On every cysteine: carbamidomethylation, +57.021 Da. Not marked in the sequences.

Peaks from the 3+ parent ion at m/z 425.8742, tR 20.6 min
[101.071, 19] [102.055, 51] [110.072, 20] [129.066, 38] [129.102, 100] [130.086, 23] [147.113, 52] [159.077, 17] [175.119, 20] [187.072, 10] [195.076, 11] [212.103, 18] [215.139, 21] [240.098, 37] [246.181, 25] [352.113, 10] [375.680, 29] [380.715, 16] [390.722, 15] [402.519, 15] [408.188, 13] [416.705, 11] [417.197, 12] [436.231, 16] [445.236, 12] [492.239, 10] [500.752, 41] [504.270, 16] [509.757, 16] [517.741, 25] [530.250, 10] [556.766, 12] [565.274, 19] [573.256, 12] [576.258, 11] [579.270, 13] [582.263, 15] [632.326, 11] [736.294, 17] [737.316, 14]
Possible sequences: {"EQEEKQEEVK": "99%"}
Modifications: none; Chemical formula: C52H86N14O23; Precursor error: +1.4 ppm; Share of listed intensity explained: 53%; Bond coverage: 7 of 9; Precursor neutral mass: 1274.601 Da; Order not fixed by the main ion series: E1-Q2
Assignments:
[101.071, 19](Imm-Q) [102.055, 51](a_1) [110.072, 20](n/a) [129.066, 38](n/a) [129.102, 100](y_1-H2O) [130.086, 23](y_1-NH3) [147.113, 52](y_1) [159.077, 17](n/a) [175.119, 20](n/a) [187.072, 10](n/a) [195.076, 11](n/a) [212.103, 18](n/a) [215.139, 21](n/a) [240.098, 37](b_2-H2O) [246.181, 25](y_2) [352.113, 10](n/a) [375.680, 29](n/a) [380.715, 16](y_6²⁺) [390.722, 15](n/a) [402.519, 15](n/a) [408.188, 13](n/a) [416.705, 11](n/a) [417.197, 12](n/a) [436.231, 16](y_7-H2O²⁺) [445.236, 12](y_7²⁺) [492.239, 10](n/a) [500.752, 41](y_8-H2O²⁺) [504.270, 16](y_4) [509.757, 16](y_8²⁺) [517.741, 25](n/a) [530.250, 10](n/a) [556.766, 12](n/a) [565.274, 19](y_9-NH3²⁺) [573.256, 12](n/a) [576.258, 11](n/a) [579.270, 13](n/a) [582.263, 15](n/a) [632.326, 11](y_5) [736.294, 17](n/a) [737.316, 14](n/a)

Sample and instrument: The biological source of the sample is Homo sapiens. Sample details: material: glioblastoma cell line cells. Fragmentation was done with HCD.